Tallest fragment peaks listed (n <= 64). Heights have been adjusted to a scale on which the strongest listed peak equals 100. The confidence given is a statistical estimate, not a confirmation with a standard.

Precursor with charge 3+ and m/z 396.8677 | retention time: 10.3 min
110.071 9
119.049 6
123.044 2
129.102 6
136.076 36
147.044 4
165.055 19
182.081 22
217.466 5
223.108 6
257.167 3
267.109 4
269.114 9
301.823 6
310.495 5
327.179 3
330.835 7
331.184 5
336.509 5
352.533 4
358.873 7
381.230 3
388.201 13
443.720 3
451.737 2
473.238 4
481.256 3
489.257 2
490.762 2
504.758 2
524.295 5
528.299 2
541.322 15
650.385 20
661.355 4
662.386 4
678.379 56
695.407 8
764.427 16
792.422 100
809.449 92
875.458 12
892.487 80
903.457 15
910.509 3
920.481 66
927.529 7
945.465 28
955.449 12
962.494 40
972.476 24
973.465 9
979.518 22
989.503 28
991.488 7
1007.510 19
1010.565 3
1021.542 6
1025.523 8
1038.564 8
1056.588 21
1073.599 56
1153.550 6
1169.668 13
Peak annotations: 110.071 -> imm. H, 136.076 -> imm. Y, 182.081 -> y1, 269.114 -> y2, 331.184 -> b5-NH3++, 388.201 -> b6-NH3++, 451.737 -> b7-H2O++, 524.295 -> b4-NH3, 541.322 -> b4, 650.385 -> a5, 661.355 -> b5-NH3, 678.379 -> b5, 764.427 -> a6, 792.422 -> b6, 892.487 -> a7, 903.457 -> b7-NH3, 920.481 -> b7, 979.518 -> a8, 989.503 -> b8-H2O, 1007.510 -> b8
Candidate: RRVEHNQSY
P(correct): 99%
Mods: none | Calculated mass: 1187.5796 Da | Precursor mass error: +1.4 ppm | Matched intensity: 53% | Bonds covered: 5 of 8 | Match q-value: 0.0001 | From protein: Lamina-associated polypeptide 2, isoforms beta/gamma (TMPO, P42167) | Location: 215-223 | Organism: Homo sapiens | Measured neutral mass: 1187.581 Da | Order not fixed by the main ion series: R1-E4

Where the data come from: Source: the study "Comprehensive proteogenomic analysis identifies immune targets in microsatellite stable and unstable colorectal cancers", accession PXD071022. The sample is from Homo sapiens. Conditions of this sample: material: primary tumor tissue (colon); clinical group: colorectal adenocarcinoma; extract: HLA class I peptides (W6/32 immunoprecipitation). The peptides were not produced by a protease digestion step. Run on Orbitrap Ascend.